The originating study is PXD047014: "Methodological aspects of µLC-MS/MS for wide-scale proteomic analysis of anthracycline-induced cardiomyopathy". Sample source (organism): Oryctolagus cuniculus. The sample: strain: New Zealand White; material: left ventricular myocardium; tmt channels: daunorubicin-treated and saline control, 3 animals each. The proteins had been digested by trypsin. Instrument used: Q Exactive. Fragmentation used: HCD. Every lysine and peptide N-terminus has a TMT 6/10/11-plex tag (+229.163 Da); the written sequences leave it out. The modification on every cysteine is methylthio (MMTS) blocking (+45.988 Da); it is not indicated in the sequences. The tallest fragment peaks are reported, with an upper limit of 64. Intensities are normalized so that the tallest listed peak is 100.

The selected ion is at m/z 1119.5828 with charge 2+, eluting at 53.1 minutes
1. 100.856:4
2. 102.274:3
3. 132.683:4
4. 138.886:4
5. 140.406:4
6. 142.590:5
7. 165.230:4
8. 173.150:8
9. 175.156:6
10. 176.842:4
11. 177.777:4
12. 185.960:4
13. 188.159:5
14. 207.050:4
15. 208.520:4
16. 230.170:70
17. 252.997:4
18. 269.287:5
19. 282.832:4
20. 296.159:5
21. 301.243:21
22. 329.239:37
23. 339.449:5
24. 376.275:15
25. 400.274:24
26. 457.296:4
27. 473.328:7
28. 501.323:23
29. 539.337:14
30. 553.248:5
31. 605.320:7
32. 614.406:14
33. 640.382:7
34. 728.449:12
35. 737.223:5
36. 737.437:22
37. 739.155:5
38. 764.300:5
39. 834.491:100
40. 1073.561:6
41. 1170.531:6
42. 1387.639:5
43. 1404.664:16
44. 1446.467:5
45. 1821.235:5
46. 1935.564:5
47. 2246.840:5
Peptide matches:
1. VATLNSEEESDPPTYK | 0.99
Bond coverage: 11 of 15 | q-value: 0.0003 | Measured neutral mass: 2237.151 Da | Residues whose order the peaks leave open: S6-E8, E9-D11
Assigned peaks:
1. 100.856:4 [none]
2. 102.274:3 [none]
3. 132.683:4 [none]
4. 138.886:4 [none]
5. 140.406:4 [none]
6. 142.590:5 [none]
7. 165.230:4 [none]
8. 173.150:8 [none]
9. 175.156:6 [none]
10. 176.842:4 [none]
11. 177.777:4 [none]
12. 185.960:4 [none]
13. 188.159:5 [none]
14. 207.050:4 [none]
15. 208.520:4 [none]
16. 230.170:70 [whole tag]
17. 252.997:4 [none]
18. 269.287:5 [none]
19. 282.832:4 [none]
20. 296.159:5 [int(PPT)]
21. 301.243:21 [a(1)]
22. 329.239:37 [b(1)]
23. 339.449:5 [none]
24. 376.275:15 [y(1)]
25. 400.274:24 [b(2)]
26. 457.296:4 [none]
27. 473.328:7 [a(3)]
28. 501.323:23 [b(3)]
29. 539.337:14 [y(2)]
30. 553.248:5 [none]
31. 605.320:7 [none]
32. 614.406:14 [b(4)]
33. 640.382:7 [y(3)]
34. 728.449:12 [b(5)]
35. 737.223:5 [none]
36. 737.437:22 [y(4)]
37. 739.155:5 [none]
38. 764.300:5 [none]
39. 834.491:100 [y(5)]
40. 1073.561:6 [b(8)]
41. 1170.531:6 [none]
42. 1387.639:5 [b(11)-NH3]
43. 1404.664:16 [b(11)]
44. 1446.467:5 [none]
45. 1821.235:5 [none]
46. 1935.564:5 [none]
47. 2246.840:5 [none]